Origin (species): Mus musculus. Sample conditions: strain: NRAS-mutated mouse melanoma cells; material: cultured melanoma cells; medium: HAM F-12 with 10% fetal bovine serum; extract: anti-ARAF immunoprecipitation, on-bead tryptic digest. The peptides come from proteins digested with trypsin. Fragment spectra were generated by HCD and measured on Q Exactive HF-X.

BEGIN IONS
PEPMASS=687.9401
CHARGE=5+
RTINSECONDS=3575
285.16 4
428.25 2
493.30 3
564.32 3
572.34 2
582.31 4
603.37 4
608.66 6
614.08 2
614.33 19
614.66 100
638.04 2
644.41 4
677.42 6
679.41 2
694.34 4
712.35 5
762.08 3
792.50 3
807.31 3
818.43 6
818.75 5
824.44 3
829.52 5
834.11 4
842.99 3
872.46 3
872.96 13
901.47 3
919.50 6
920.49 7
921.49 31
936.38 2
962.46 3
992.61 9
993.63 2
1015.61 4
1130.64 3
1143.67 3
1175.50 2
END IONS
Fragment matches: y6 = 644.41, y8 +GK = 829.52, y10 +SV = 1015.61, y11 +Q = 1143.67, y11^2+ = 572.34, y13^2+ +PI = 677.42, y21^3+ = 762.08, y23^3+ +SE = 834.11, b7 = 936.38
Peptide call: WDKDDFESEEEDVKTTQPIQSVGKPSSIIK (low)